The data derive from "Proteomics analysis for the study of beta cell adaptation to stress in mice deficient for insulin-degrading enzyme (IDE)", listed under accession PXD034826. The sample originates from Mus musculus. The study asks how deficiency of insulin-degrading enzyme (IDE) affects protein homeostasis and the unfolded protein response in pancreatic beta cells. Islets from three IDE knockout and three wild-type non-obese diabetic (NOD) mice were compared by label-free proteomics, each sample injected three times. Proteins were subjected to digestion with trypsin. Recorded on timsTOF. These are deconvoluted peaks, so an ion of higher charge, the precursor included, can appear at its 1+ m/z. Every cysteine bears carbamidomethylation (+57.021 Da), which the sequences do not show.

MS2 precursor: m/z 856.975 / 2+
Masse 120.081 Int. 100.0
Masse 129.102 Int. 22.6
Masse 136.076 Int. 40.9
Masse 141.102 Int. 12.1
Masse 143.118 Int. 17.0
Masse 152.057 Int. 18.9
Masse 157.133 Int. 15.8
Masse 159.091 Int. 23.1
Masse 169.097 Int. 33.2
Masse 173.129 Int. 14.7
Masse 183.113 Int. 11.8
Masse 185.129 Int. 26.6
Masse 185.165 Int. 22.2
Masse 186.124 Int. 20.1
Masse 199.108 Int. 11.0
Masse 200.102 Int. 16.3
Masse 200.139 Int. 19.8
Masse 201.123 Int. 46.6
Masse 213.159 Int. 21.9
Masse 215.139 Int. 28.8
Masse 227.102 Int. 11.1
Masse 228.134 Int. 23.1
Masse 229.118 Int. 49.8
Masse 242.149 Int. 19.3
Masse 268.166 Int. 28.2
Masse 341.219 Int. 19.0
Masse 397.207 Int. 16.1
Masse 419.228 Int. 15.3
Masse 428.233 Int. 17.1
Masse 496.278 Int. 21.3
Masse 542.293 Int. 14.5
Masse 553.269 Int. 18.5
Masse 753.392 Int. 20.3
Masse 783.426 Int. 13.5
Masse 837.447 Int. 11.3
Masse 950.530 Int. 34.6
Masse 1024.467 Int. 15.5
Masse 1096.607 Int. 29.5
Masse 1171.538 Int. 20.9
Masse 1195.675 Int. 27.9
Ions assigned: a2 at 201.123 | b2 at 229.118 | b4 at 397.207 | b5 at 496.278 | b8 at 783.426
Sequence: VEPAVSSIVNSIQVLAS, probability 65%